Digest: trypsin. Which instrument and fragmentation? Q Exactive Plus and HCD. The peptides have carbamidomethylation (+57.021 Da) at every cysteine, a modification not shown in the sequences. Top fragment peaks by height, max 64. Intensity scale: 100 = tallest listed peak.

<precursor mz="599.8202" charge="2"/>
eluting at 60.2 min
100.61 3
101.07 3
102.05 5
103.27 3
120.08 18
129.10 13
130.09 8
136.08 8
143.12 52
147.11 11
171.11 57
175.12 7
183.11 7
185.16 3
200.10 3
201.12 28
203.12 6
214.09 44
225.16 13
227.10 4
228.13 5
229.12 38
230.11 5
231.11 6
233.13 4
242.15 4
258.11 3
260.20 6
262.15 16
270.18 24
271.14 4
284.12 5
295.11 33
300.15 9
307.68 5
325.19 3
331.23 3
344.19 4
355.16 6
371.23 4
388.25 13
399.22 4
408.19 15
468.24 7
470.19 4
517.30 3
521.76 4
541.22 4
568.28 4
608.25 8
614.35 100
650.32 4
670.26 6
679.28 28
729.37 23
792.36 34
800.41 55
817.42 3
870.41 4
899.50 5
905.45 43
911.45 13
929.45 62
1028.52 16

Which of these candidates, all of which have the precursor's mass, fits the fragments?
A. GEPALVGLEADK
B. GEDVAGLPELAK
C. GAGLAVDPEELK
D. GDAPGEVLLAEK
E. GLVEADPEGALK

Select E (GLVEADPEGALK). Tally of matched b and y ions: 4 for A, 2 for B, 2 for C, 1 for D and 14 for E.

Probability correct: 99%
Peaks accounted for: 102.05 [Imm-E], 129.10 [y1-H2O+], 130.09 [y1-NH3+], 143.12 [a2+], 147.11 [y1+], 171.11 [b2+], 201.12 [internal-VE-CO], 227.10 [internal-PE], 229.12 [internal-VE], 242.15 [internal-GAL], 258.11 [internal-EGA], 260.20 [y2+], 270.18 [b3+], 284.12 [internal-ADP], 300.15 [internal-VEA], 307.68 [y6++], 331.23 [y3+], 355.16 [internal-PEGA], 371.23 [y4-NH3+], 388.25 [y4+], 399.22 [b4+], 468.24 [internal-PEGAL], 517.30 [y5+], 614.35 [y6+], 729.37 [y7+], 800.41 [y8+], 911.45 [y9-H2O+], 929.45 [y9+], 1028.52 [y10+]
Another precursor seems to contribute: FM(+15.99)IIACADSR (2+, m/z 600.28): 175.12 [y1+], 262.15 [y2+], 295.11 [b2+], 408.19 [b3+], 679.28 [y6+], 792.36 [y7+], 905.45 [y8+]